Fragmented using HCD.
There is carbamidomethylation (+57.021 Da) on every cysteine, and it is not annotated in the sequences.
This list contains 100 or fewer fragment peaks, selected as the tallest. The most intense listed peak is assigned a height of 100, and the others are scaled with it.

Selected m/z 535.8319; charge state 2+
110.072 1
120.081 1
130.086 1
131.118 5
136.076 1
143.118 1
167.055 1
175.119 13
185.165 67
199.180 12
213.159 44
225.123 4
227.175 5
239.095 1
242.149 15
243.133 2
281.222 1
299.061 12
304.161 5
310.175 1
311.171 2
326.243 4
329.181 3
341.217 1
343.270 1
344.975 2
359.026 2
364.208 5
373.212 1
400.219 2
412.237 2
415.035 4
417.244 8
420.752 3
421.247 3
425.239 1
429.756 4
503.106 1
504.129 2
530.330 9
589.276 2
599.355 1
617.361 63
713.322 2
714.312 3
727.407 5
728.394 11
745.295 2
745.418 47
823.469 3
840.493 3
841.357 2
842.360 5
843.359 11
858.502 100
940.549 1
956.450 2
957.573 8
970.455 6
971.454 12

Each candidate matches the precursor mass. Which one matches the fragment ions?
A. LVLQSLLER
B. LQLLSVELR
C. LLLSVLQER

Which one? A, LVLQSLLER.

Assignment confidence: 99%
Fragment ions: 175.12: y1+ | 304.16: y2+ | 417.24: y3+ | 530.33: y4+ | 617.36: y5+ | 745.42: y6+ | 373.21: y6++ | 858.50: y7+ | 429.76: y7++ | 957.57: y8+ | 213.16: b2+ | 326.24: b3+ | 400.22: y3-NH3+ | 599.36: y5-H2O+ | 727.41: y6-H2O+ | 728.39: y6-NH3+ | 364.21: y6-H2O++ | 840.49: y7-H2O+ | 420.75: y7-H2O++ | 421.25: y7-NH3++ | 940.55: y8-NH3+ | 185.17: a2+ | 199.18: int LL-CO | 225.12: int LE-H2O | 227.18: int LL | 242.15: int LQ | 243.13: int LE | 311.17: int LQS-H2O | 329.18: int LQS | 341.22: int VLQ